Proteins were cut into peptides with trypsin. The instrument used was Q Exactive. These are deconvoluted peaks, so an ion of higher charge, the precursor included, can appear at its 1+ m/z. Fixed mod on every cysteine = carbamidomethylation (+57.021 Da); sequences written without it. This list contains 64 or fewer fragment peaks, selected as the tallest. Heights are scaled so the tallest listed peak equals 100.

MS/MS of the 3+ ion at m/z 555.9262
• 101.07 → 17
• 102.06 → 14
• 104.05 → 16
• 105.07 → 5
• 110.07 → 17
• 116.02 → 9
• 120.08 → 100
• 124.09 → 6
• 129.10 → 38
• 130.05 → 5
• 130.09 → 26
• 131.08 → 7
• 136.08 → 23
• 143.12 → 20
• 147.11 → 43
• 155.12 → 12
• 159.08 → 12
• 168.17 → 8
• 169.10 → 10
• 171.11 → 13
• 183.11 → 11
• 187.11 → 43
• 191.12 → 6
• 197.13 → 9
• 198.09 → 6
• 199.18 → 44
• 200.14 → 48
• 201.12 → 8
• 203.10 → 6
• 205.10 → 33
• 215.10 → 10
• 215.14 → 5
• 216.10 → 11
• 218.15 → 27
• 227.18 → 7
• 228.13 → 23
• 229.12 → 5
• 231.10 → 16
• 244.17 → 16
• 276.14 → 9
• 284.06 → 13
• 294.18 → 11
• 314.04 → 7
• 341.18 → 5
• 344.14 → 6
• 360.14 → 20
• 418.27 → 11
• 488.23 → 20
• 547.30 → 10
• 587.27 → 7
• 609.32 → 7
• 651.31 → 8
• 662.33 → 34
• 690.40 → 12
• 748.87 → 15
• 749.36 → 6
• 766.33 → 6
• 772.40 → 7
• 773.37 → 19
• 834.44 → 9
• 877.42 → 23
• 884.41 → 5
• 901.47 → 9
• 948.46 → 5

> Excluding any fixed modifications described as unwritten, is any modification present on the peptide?
The answer is no.

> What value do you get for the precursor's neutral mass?
1664.757 Da, which is the difference m/z − 1.00728 multiplied by 3.

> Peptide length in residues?
Length: 15 residues.

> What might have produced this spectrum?
NLTEEMASQDESIAK
Reliability: high, 99%
Next best: none found

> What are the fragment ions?
147.11	y(1) +K
218.15	y(2) +A
418.27	y(4) +SI
547.30	y(5) +E
662.33	y(6) +D
877.42	y(8) +SQ
948.46	y(9) +A
228.13	b(2) +NL
587.27	b(5) +TEE
129.10	y(1)-H2O
130.09	y(1)-NH3
201.12	y(2)-NH3
773.37	y(7)-NH3
200.14	a(2)
360.14	int. TEE
101.07	Q immonium
102.06	E immonium
104.05	M immonium

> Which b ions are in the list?
b2 and b5.

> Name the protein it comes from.
Myosin heavy chain, fast skeletal muscle (zgc:66156, A0AB32TF38), residues 980 to 994 (shared; other genes: 6).